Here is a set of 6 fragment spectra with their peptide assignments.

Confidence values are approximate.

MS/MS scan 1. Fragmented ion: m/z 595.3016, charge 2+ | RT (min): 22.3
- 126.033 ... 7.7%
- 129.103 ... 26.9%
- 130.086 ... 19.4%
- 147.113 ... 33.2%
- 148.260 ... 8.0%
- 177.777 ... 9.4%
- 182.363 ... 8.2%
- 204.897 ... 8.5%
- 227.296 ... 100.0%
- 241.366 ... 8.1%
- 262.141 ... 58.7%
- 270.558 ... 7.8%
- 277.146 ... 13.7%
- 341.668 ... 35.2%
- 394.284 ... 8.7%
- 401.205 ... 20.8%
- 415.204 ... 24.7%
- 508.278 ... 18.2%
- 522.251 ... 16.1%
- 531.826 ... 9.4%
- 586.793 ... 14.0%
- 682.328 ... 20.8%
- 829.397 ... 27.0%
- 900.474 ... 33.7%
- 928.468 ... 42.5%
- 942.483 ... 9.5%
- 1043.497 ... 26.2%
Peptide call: RTGHTEFVDK (95%)
Modifications: none
Calculated mass: 1188.5887 Da
Matched intensity: 67%
Cleavages seen: 5 of 9
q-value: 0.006
Interpreted peaks:
- 126.033 ... 7.7% ?
- 129.103 ... 26.9% y1-H2O+
- 130.086 ... 19.4% y1-NH3+
- 147.113 ... 33.2% y1+
- 148.260 ... 8.0% ?
- 177.777 ... 9.4% ?
- 182.363 ... 8.2% ?
- 204.897 ... 8.5% ?
- 227.296 ... 100.0% ?
- 241.366 ... 8.1% ?
- 262.141 ... 58.7% y2+
- 270.558 ... 7.8% ?
- 277.146 ... 13.7% b5++
- 341.668 ... 35.2% b6++
- 394.284 ... 8.7% ?
- 401.205 ... 20.8% ?
- 415.204 ... 24.7% b7++
- 508.278 ... 18.2% y4+
- 522.251 ... 16.1% b9++
- 531.826 ... 9.4% ?
- 586.793 ... 14.0% p-NH3++
- 682.328 ... 20.8% b6+
- 829.397 ... 27.0% b7+
- 900.474 ... 33.7% a8+
- 928.468 ... 42.5% b8+
- 942.483 ... 9.5% ?
- 1043.497 ... 26.2% b9+

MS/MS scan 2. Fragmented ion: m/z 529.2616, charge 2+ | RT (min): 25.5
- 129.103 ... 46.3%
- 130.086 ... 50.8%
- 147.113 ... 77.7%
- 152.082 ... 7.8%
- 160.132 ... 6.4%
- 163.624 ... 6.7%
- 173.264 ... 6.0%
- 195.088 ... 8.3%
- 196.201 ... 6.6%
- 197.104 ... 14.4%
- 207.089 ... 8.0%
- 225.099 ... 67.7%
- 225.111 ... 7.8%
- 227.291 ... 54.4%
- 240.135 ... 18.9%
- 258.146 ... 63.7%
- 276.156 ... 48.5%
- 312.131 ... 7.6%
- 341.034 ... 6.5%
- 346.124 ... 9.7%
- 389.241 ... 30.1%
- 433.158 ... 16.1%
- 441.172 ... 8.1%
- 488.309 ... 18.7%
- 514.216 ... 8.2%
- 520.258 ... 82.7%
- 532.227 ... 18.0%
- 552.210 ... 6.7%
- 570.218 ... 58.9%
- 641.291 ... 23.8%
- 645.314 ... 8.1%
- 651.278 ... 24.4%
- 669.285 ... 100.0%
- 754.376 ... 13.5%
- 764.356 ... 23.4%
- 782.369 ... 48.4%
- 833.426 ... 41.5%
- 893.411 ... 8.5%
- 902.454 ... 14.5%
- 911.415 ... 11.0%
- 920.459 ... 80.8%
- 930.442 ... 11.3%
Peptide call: HSSEEVLEK (99%)
Modifications: none
Calculated mass: 1056.5088 Da
Matched intensity: 84%
Cleavages seen: 8 of 8
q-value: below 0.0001
Interpreted peaks:
- 129.103 ... 46.3% y1-H2O+
- 130.086 ... 50.8% y1-NH3+
- 147.113 ... 77.7% y1+
- 152.082 ... 7.8% ?
- 160.132 ... 6.4% ?
- 163.624 ... 6.7% ?
- 173.264 ... 6.0% ?
- 195.088 ... 8.3% ?
- 196.201 ... 6.6% ?
- 197.104 ... 14.4% a2+
- 207.089 ... 8.0% b2-H2O+
- 225.099 ... 67.7% b2+
- 225.111 ... 7.8% ?
- 227.291 ... 54.4% ?
- 240.135 ... 18.9% ?
- 258.146 ... 63.7% y2-H2O+
- 276.156 ... 48.5% y2+
- 312.131 ... 7.6% b3+
- 341.034 ... 6.5% ?
- 346.124 ... 9.7% int(SEE)
- 389.241 ... 30.1% y3+
- 433.158 ... 16.1% int(SSEE)
- 441.172 ... 8.1% b4+
- 488.309 ... 18.7% y4+
- 514.216 ... 8.2% ?
- 520.258 ... 82.7% p-H2O++
- 532.227 ... 18.0% ?
- 552.210 ... 6.7% b5-H2O+
- 570.218 ... 58.9% b5+
- 641.291 ... 23.8% a6+
- 645.314 ... 8.1% ?
- 651.278 ... 24.4% b6-H2O+
- 669.285 ... 100.0% b6+
- 754.376 ... 13.5% a7+
- 764.356 ... 23.4% b7-H2O+
- 782.369 ... 48.4% b7+
- 833.426 ... 41.5% y7+
- 893.411 ... 8.5% ?
- 902.454 ... 14.5% y8-H2O+
- 911.415 ... 11.0% b8+
- 920.459 ... 80.8% y8+
- 930.442 ... 11.3% ?

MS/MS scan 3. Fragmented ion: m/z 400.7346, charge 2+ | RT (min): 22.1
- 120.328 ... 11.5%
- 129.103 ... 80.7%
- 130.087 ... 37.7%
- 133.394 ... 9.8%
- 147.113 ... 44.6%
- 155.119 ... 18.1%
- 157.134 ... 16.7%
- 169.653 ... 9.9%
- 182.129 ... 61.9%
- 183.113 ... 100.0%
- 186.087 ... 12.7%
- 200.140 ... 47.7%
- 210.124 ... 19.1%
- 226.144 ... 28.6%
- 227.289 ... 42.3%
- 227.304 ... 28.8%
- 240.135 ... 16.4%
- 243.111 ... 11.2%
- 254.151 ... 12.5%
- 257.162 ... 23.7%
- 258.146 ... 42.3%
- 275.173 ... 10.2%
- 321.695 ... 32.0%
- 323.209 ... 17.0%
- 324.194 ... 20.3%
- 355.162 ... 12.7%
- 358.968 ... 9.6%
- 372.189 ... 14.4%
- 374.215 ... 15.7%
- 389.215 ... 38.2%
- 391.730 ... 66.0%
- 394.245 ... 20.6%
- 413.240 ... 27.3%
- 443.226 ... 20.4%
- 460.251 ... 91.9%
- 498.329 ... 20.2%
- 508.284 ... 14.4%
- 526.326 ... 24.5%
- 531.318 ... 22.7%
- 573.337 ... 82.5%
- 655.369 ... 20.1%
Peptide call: QVLANQK (99%)
Modifications: none
Calculated mass: 799.4552 Da
Matched intensity: 57%
Cleavages seen: 5 of 6
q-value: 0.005
Interpreted peaks:
- 120.328 ... 11.5% ?
- 129.103 ... 80.7% y1-H2O+
- 130.087 ... 37.7% y1-NH3+
- 133.394 ... 9.8% ?
- 147.113 ... 44.6% y1+
- 155.119 ... 18.1% ?
- 157.134 ... 16.7% ?
- 169.653 ... 9.9% ?
- 182.129 ... 61.9% ?
- 183.113 ... 100.0% ?
- 186.087 ... 12.7% int(AN)
- 200.140 ... 47.7% a2+
- 210.124 ... 19.1% b2-H2O+
- 226.144 ... 28.6% ?
- 227.289 ... 42.3% ?
- 227.304 ... 28.8% ?
- 240.135 ... 16.4% ?
- 243.111 ... 11.2% int(NQ)
- 254.151 ... 12.5% ?
- 257.162 ... 23.7% y2-H2O+
- 258.146 ... 42.3% y2-NH3+
- 275.173 ... 10.2% y2+
- 321.695 ... 32.0% ?
- 323.209 ... 17.0% b3-H2O+
- 324.194 ... 20.3% b3-NH3+
- 355.162 ... 12.7% ?
- 358.968 ... 9.6% ?
- 372.189 ... 14.4% y3-NH3+
- 374.215 ... 15.7% ?
- 389.215 ... 38.2% y3+
- 391.730 ... 66.0% p-H2O++
- 394.245 ... 20.6% b4-H2O+
- 413.240 ... 27.3% ?
- 443.226 ... 20.4% y4-NH3+
- 460.251 ... 91.9% y4+
- 498.329 ... 20.2% ?
- 508.284 ... 14.4% b5-H2O+
- 526.326 ... 24.5% ?
- 531.318 ... 22.7% ?
- 573.337 ... 82.5% y5+
- 655.369 ... 20.1% ?

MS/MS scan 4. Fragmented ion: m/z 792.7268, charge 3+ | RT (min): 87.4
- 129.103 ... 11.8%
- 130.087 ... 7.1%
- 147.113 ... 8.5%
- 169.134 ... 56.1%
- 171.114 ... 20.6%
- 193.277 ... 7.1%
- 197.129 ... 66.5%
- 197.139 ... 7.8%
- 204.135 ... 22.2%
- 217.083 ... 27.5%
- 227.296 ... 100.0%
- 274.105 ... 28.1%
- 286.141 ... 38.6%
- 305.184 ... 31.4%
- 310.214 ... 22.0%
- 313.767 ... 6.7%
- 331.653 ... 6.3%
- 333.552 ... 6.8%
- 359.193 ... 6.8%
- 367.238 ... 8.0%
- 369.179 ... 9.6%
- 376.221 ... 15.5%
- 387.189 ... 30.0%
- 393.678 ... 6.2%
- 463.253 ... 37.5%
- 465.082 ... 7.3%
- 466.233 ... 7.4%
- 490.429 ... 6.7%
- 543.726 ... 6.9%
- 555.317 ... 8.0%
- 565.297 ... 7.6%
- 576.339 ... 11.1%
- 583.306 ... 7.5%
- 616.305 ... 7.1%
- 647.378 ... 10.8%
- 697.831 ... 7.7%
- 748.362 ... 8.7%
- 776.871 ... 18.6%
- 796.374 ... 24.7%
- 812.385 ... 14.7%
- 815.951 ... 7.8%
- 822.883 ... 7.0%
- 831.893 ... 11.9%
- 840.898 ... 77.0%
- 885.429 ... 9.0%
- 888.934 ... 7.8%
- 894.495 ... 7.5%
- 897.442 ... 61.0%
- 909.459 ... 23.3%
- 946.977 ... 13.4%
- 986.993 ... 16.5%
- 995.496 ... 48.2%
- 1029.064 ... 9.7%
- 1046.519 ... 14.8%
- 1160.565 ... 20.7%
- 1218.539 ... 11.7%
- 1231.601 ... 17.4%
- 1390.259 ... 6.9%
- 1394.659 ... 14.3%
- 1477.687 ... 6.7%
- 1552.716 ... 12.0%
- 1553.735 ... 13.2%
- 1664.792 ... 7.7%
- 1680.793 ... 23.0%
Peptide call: IGDTPVIGAGTYANHLC[Methylthio]AISATGK (99%)
Modifications: methylthio (MMTS) blocking on C17
Calculated mass: 2375.1614 Da
Matched intensity: 78%
Cleavages seen: 22 of 23
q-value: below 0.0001
Interpreted peaks:
- 129.103 ... 11.8% y1-H2O+
- 130.087 ... 7.1% y1-NH3+
- 147.113 ... 8.5% y1+
- 169.134 ... 56.1% int(PV-CO)
- 171.114 ... 20.6% b2+
- 193.277 ... 7.1% ?
- 197.129 ... 66.5% int(PV)
- 197.139 ... 7.8% ?
- 204.135 ... 22.2% y2+
- 217.083 ... 27.5% int(DT)
- 227.296 ... 100.0% ?
- 274.105 ... 28.1% int(GDT)
- 286.141 ... 38.6% b3+
- 305.184 ... 31.4% y3+
- 310.214 ... 22.0% int(PVI)
- 313.767 ... 6.7% ?
- 331.653 ... 6.3% ?
- 333.552 ... 6.8% ?
- 359.193 ... 6.8% y4-NH3+
- 367.238 ... 8.0% int(PVIG)
- 369.179 ... 9.6% b4-H2O+
- 376.221 ... 15.5% y4+
- 387.189 ... 30.0% b4+
- 393.678 ... 6.2% ?
- 463.253 ... 37.5% y5+
- 465.082 ... 7.3% ?
- 466.233 ... 7.4% b5-H2O+
- 490.429 ... 6.7% ?
- 543.726 ... 6.9% ?
- 555.317 ... 8.0% a6+
- 565.297 ... 7.6% b6-H2O+
- 576.339 ... 11.1% y6+
- 583.306 ... 7.5% b6+
- 616.305 ... 7.1% y12++
- 647.378 ... 10.8% y7+
- 697.831 ... 7.7% y13++
- 748.362 ... 8.7% y14++
- 776.871 ... 18.6% y15++
- 796.374 ... 24.7% y8+
- 812.385 ... 14.7% y16++
- 815.951 ... 7.8% ?
- 822.883 ... 7.0% ?
- 831.893 ... 11.9% y17-H2O++
- 840.898 ... 77.0% y17++
- 885.429 ... 9.0% ?
- 888.934 ... 7.8% y18-NH3++
- 894.495 ... 7.5% ?
- 897.442 ... 61.0% y18++
- 909.459 ... 23.3% y9+
- 946.977 ... 13.4% y19++
- 986.993 ... 16.5% y20-NH3++
- 995.496 ... 48.2% y20++
- 1029.064 ... 9.7% ?
- 1046.519 ... 14.8% y10+
- 1160.565 ... 20.7% y11+
- 1218.539 ... 11.7% ?
- 1231.601 ... 17.4% y12+
- 1390.259 ... 6.9% ?
- 1394.659 ... 14.3% y13+
- 1477.687 ... 6.7% ?
- 1552.716 ... 12.0% ?
- 1553.735 ... 13.2% ?
- 1664.792 ... 7.7% ?
- 1680.793 ... 23.0% y17+

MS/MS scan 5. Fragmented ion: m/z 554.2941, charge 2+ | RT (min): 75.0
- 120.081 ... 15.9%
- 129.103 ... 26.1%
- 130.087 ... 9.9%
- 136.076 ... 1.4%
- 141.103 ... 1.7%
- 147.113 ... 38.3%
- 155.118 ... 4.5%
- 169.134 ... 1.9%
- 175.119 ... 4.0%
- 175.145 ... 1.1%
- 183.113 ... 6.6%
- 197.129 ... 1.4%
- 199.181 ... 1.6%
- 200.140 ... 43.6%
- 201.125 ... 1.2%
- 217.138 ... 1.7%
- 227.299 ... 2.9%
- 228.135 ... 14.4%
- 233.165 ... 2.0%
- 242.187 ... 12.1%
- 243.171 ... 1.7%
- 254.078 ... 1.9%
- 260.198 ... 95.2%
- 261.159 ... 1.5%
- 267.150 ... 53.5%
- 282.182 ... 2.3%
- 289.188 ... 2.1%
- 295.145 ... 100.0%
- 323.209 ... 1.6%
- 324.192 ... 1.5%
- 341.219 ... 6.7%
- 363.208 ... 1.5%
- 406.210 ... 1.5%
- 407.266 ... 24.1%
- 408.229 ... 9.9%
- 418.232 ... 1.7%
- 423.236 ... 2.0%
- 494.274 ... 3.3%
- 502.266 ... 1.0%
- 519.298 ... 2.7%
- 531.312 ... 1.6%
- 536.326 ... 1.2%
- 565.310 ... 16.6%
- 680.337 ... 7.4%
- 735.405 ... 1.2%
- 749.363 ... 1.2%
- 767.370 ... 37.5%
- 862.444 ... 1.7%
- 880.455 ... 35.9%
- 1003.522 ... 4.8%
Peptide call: NLLSDAAFTR (99%)
Modifications: none
Calculated mass: 1106.5720 Da
Matched intensity: 32%
Cleavages seen: 7 of 9
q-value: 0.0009
Interpreted peaks:
- 120.081 ... 15.9% imm F
- 129.103 ... 26.1% ?
- 130.087 ... 9.9% ?
- 136.076 ... 1.4% ?
- 141.103 ... 1.7% ?
- 147.113 ... 38.3% ?
- 155.118 ... 4.5% ?
- 169.134 ... 1.9% ?
- 175.119 ... 4.0% y1+
- 175.145 ... 1.1% ?
- 183.113 ... 6.6% ?
- 197.129 ... 1.4% ?
- 199.181 ... 1.6% ?
- 200.140 ... 43.6% a2+
- 201.125 ... 1.2% ?
- 217.138 ... 1.7% ?
- 227.299 ... 2.9% ?
- 228.135 ... 14.4% b2+
- 233.165 ... 2.0% ?
- 242.187 ... 12.1% ?
- 243.171 ... 1.7% ?
- 254.078 ... 1.9% ?
- 260.198 ... 95.2% ?
- 261.159 ... 1.5% ?
- 267.150 ... 53.5% ?
- 282.182 ... 2.3% ?
- 289.188 ... 2.1% ?
- 295.145 ... 100.0% ?
- 323.209 ... 1.6% b3-H2O+
- 324.192 ... 1.5% b3-NH3+
- 341.219 ... 6.7% b3+
- 363.208 ... 1.5% ?
- 406.210 ... 1.5% y3-NH3+
- 407.266 ... 24.1% ?
- 408.229 ... 9.9% ?
- 418.232 ... 1.7% ?
- 423.236 ... 2.0% y3+
- 494.274 ... 3.3% y4+
- 502.266 ... 1.0% ?
- 519.298 ... 2.7% ?
- 531.312 ... 1.6% ?
- 536.326 ... 1.2% ?
- 565.310 ... 16.6% y5+
- 680.337 ... 7.4% y6+
- 735.405 ... 1.2% ?
- 749.363 ... 1.2% y7-H2O+
- 767.370 ... 37.5% y7+
- 862.444 ... 1.7% y8-H2O+
- 880.455 ... 35.9% y8+
- 1003.522 ... 4.8% ?

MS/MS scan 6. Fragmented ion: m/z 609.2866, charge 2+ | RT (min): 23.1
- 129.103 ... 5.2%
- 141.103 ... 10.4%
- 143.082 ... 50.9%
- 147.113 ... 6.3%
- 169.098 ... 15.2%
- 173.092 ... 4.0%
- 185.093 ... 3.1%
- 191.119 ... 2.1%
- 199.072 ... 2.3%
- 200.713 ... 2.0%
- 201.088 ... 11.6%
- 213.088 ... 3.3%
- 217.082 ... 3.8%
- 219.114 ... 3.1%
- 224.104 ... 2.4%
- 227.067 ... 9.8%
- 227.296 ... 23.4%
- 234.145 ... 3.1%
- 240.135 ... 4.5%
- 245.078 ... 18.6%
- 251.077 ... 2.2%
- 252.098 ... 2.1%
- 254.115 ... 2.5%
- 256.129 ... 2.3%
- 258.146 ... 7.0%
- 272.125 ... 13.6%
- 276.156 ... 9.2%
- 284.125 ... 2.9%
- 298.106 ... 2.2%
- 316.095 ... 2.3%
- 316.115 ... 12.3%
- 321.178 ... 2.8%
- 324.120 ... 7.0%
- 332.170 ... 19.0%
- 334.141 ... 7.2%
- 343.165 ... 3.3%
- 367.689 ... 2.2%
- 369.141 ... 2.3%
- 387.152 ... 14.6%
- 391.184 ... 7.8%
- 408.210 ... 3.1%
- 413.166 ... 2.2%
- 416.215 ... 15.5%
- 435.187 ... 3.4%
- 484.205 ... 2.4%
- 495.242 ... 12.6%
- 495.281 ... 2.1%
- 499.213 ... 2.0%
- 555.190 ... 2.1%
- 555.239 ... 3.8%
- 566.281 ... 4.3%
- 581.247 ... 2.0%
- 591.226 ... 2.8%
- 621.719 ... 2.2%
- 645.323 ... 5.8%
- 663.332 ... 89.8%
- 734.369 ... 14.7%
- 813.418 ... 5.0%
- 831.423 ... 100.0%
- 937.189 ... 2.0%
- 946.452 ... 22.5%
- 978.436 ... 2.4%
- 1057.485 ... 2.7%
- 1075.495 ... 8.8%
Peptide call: AAEDPAPASSSSK (99%)
Modifications: none
Calculated mass: 1216.5572 Da
Matched intensity: 85%
Cleavages seen: 11 of 12
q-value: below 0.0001
Interpreted peaks:
- 129.103 ... 5.2% y1-H2O+
- 141.103 ... 10.4% int(PA-CO)
- 143.082 ... 50.9% b2+
- 147.113 ... 6.3% y1+
- 169.098 ... 15.2% int(PA)
- 173.092 ... 4.0% int(AE-CO)
- 185.093 ... 3.1% int(DP-CO)
- 191.119 ... 2.1% ?
- 199.072 ... 2.3% ?
- 200.713 ... 2.0% ?
- 201.088 ... 11.6% int(AE)
- 213.088 ... 3.3% int(DP)
- 217.082 ... 3.8% int(ED-CO)
- 219.114 ... 3.1% ?
- 224.104 ... 2.4% ?
- 227.067 ... 9.8% int(ED-H2O)
- 227.296 ... 23.4% ?
- 234.145 ... 3.1% y2+
- 240.135 ... 4.5% int(APA)
- 245.078 ... 18.6% int(ED)
- 251.077 ... 2.2% ?
- 252.098 ... 2.1% ?
- 254.115 ... 2.5% b3-H2O+
- 256.129 ... 2.3% int(PAS)
- 258.146 ... 7.0% ?
- 272.125 ... 13.6% b3+
- 276.156 ... 9.2% ?
- 284.125 ... 2.9% int(DPA)
- 298.106 ... 2.2% int(AED-H2O)
- 316.095 ... 2.3% ?
- 316.115 ... 12.3% int(AED)
- 321.178 ... 2.8% y3+
- 324.120 ... 7.0% ?
- 332.170 ... 19.0% y7++
- 334.141 ... 7.2% ?
- 343.165 ... 3.3% ?
- 367.689 ... 2.2% y8++
- 369.141 ... 2.3% b4-H2O+
- 387.152 ... 14.6% b4+
- 391.184 ... 7.8% y4-NH3+
- 408.210 ... 3.1% y4+
- 413.166 ... 2.2% int(AEDP)
- 416.215 ... 15.5% y9++
- 435.187 ... 3.4% ?
- 484.205 ... 2.4% b5+
- 495.242 ... 12.6% y5+
- 495.281 ... 2.1% ?
- 499.213 ... 2.0% ?
- 555.190 ... 2.1% ?
- 555.239 ... 3.8% b6+
- 566.281 ... 4.3% y6+
- 581.247 ... 2.0% ?
- 591.226 ... 2.8% ?
- 621.719 ... 2.2% ?
- 645.323 ... 5.8% y7-H2O+
- 663.332 ... 89.8% y7+
- 734.369 ... 14.7% y8+
- 813.418 ... 5.0% y9-H2O+
- 831.423 ... 100.0% y9+
- 937.189 ... 2.0% ?
- 946.452 ... 22.5% y10+
- 978.436 ... 2.4% ?
- 1057.485 ... 2.7% y11-H2O+
- 1075.495 ... 8.8% y11+

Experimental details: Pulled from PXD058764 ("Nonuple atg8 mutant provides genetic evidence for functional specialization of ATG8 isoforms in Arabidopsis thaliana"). The biological material was derived from Arabidopsis thaliana. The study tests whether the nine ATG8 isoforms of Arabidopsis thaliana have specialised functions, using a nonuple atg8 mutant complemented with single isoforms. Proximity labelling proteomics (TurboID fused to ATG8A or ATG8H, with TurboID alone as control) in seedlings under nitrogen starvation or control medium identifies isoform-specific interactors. Seedlings in ½ MS or nitrogen-free ½ MS overnight, 50 µM biotin 1 h; streptavidin pull-down, on-bead trypsin digestion; nanoLC C18 120 min gradient, Orbitrap Exploris 480 DDA with FAIMS (CV −45/−60/−75 V). Sample conditions: strain: Col-0; material: seedlings, 7-day-old; extract: streptavidin pull-down of biotinylated proteins, on-bead trypsin digest. Protease used: trypsin. Mass spectrometer: Orbitrap Exploris 480. Fragmentation method: HCD.